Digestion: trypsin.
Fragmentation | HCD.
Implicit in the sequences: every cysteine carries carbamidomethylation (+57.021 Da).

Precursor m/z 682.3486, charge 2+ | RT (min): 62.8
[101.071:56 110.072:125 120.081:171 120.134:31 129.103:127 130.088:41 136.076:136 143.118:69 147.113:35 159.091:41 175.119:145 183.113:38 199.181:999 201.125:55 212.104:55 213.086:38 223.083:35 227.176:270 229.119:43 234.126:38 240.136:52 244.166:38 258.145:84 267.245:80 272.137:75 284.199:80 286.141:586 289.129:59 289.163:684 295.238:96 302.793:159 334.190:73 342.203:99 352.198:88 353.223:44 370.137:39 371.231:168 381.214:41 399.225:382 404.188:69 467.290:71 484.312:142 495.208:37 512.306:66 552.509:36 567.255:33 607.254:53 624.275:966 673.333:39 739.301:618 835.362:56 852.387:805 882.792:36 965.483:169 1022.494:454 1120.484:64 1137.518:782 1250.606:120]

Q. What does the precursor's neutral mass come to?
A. The m/z less the proton mass (1.00728), all multiplied by 2, is 1362.683 Da.

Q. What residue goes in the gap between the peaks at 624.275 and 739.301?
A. A residue mass of 115.027, that of aspartate (D), matches the observed gap of 115.026.

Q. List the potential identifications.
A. ILDGLLDGYDNR, confident, 99%

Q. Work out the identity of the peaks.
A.
y1 175.119
y2 289.163
y3 404.188
y4 567.255
y5 624.275
y6 739.301
y7 852.387
y9 1022.494
y10 1137.518
y11 1250.606
b2 227.176
b3 342.203
b4 399.225
b5 512.306
y2-NH3 272.137
y5-NH3 607.254
y7-NH3 835.362
y10-NH3 1120.484
b4-H2O 381.214
a2 199.181
a4 371.231
a5 484.312
internal LD-CO 201.125
internal LD 229.119
internal GLL 284.199
internal LDG 286.141
imm Y 136.076

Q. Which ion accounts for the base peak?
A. The peak at m/z 199.181 is a2: the first 2 residues (IL), charge 1+, minus CO.

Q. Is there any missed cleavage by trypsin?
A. Zero.

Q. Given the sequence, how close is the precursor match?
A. Calculated m/z: 682.3462; error: +3.4 ppm.